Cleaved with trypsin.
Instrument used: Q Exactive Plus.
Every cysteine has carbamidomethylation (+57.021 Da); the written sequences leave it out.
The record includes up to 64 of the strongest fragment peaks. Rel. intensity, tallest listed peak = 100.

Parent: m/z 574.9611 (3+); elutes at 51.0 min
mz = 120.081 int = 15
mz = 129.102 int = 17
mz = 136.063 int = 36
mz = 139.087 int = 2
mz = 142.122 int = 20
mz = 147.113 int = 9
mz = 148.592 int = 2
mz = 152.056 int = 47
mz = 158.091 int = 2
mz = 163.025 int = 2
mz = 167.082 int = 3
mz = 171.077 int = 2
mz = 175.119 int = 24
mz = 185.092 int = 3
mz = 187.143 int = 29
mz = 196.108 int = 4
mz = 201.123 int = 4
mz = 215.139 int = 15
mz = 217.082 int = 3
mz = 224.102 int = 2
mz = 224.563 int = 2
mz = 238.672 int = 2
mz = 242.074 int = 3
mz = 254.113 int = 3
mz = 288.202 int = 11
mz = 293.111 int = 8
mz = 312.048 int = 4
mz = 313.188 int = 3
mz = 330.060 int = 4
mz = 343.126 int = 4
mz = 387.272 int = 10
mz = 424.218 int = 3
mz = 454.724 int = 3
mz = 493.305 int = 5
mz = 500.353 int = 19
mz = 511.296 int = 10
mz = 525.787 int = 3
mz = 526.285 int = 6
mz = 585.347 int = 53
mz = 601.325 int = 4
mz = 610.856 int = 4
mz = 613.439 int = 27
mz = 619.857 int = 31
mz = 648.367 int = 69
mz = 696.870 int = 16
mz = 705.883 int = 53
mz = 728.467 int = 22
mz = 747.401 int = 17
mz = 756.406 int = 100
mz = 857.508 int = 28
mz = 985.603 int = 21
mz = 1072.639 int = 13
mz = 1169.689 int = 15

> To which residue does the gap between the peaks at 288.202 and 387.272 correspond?
Observed difference: 99.070. Matching residue: valine (V). Residue mass: 99.068.

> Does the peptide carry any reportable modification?
Yes, specifically phosphorylation on S5.

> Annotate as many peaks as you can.
158.091 is y1-NH3, 167.082 is internal-PS-H2O, 175.119 is y1, 185.092 is internal-PS, 187.143 is a2, 215.139 is b2, 217.082 is internal-TD, 288.202 is y2, 313.188 is internal-PSK, 387.272 is y3, 493.305 is y8 2+, 500.353 is y4, 585.347 is y10 2+, 613.439 is y5, 619.857 is y11-H3PO4 2+, 648.367 is y12-H3PO4 2+, 705.883 is y13-H3PO4 2+, 728.467 is y6, 756.406 is y14-H3PO4 2+, 857.508 is y7, 985.603 is y8, 1072.639 is y9, 1169.689 is y10

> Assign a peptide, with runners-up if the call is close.
ITDGS[Phospho]PSKEDLLVLR - near certain, 99%

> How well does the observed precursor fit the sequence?
From the calculated m/z, 574.9606, an error of +0.8 ppm follows.

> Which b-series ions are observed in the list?
b2.

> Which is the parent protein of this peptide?
Cohesin subunit SA-1 (STAG1, Q8WVM7), residues 752 to 766.

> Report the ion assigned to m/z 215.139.
mz=215.139; ion=b2; description=the first 2 residues (IT), charge 1+